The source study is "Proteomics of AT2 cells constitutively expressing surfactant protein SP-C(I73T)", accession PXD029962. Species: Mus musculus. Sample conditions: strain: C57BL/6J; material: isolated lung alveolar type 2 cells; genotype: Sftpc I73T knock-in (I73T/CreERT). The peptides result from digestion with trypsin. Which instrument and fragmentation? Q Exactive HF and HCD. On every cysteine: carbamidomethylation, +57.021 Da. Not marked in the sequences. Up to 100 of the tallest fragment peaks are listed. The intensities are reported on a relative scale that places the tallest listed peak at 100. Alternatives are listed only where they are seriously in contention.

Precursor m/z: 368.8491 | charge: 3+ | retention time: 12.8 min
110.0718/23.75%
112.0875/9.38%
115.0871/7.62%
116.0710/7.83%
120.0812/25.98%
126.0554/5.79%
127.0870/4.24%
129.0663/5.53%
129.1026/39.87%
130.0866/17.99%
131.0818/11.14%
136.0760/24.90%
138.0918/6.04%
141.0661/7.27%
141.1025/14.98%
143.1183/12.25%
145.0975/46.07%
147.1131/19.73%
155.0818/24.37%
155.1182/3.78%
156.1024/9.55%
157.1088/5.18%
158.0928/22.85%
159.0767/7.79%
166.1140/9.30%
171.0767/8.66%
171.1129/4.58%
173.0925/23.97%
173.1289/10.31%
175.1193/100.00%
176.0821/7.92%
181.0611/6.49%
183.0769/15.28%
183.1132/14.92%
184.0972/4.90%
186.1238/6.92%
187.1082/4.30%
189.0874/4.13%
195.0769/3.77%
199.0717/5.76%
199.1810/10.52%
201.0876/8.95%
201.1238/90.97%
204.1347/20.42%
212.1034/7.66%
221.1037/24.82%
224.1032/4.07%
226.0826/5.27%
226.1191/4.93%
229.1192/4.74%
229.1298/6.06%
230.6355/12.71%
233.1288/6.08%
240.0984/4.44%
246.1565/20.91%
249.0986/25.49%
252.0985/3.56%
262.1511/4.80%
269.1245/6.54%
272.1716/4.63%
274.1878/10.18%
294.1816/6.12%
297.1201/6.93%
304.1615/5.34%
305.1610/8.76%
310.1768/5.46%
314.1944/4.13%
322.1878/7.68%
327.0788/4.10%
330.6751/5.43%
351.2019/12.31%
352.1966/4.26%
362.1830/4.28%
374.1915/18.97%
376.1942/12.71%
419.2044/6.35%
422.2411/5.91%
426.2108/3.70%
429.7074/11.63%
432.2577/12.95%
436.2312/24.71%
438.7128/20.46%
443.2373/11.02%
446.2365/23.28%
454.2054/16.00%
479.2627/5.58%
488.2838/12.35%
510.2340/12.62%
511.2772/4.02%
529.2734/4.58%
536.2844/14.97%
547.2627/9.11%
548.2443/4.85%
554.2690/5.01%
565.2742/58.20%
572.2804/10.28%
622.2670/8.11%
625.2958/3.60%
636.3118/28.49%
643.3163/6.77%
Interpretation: DLESAEERR 99%
Mods: none
Molecular formula: C43H73N15O19
Theoretical neutral mass: 1103.5207 Da
Precursor mass error: +4.3 ppm
Matched intensity: 26%
Cleavages seen: 6 of 8
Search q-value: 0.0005
Protein match: 26S proteasome non-ATPase regulatory subunit 3 (Psmd3, P14685)
Position in protein: 500-508
Species: Mus musculus
Measured neutral mass: 1103.525 Da
Order not shown by the fragments: D1-L2, A5-E6
Peak identities: 112.0875 (immonium R-NH3) | 157.1088 (y1-H2O) | 158.0928 (y1-NH3) | 166.1140 (y2 2+) | 175.1193 (y1) | 201.1238 (a2) | 229.1192 (b2) | 230.6355 (y3 2+) | 314.1944 (y2-NH3) | 330.6751 (y5 2+) | 374.1915 (y6 2+) | 429.7074 (y7-H2O 2+) | 438.7128 (y7 2+) | 443.2373 (y3-NH3) | 572.2804 (y4-NH3) | 643.3163 (y5-NH3)